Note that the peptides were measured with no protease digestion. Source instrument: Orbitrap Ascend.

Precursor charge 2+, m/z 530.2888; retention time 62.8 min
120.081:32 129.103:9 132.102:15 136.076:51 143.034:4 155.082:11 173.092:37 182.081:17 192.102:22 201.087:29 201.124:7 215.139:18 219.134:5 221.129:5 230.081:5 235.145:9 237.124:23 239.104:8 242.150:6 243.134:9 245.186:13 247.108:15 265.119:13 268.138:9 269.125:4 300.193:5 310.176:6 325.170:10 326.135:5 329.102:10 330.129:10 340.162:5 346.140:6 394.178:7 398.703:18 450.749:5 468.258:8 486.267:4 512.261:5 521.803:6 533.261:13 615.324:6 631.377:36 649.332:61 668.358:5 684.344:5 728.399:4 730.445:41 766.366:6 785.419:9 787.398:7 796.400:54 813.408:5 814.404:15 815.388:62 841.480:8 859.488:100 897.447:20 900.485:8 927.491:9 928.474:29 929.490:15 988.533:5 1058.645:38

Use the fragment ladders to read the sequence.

The precursor at m/z 530.2888, charge 2+, has a neutral mass of 1058.563 Da.

y series read C-terminus first; origin at water plus a proton (19.018):
y1 132.102: +113.084 = L/I
y2 245.186: +113.084 = L/I
y 631.377: +386.191 = a gap that this step does not resolve
y 730.445: +99.068 = V
y 859.488: +129.043 = E
y 988.533: +129.045 = E
Gap between the last y ion and the whole peptide (MH+): 71.04 = A

Series: b; read from: N-terminus; start: a proton (1.007):
b2 201.087: +200.080 = a gap that fits A + E, or C + P (order open)
b3 330.129: +129.042 = E
b 815.388: +485.259 = a gap that this step does not resolve
b 928.474: +113.086 = L/I
MH+ less water exceeds the last b ion by 113.09, corresponding to L/I

Result: AEEV{386.191}LL, incomplete where a mass is shown. Mass does not tell L from I, so L stands for either.

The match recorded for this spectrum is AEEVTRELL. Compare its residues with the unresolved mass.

The gap of 386.191 is TRE, calculated 386.191.
Total: 1058.561 Da calculated, 1058.563 Da from the precursor.

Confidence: confident, 99%
Peak labels:
y1: 132.10
a2: 173.09
b2: 201.09
y2: 245.19
b3: 330.13
int. EVTR: 486.27
y5: 631.38
y6: 730.45
a7: 787.40
b7: 815.39
y7-H2O: 841.48
y7: 859.49
b8: 928.47
y8: 988.53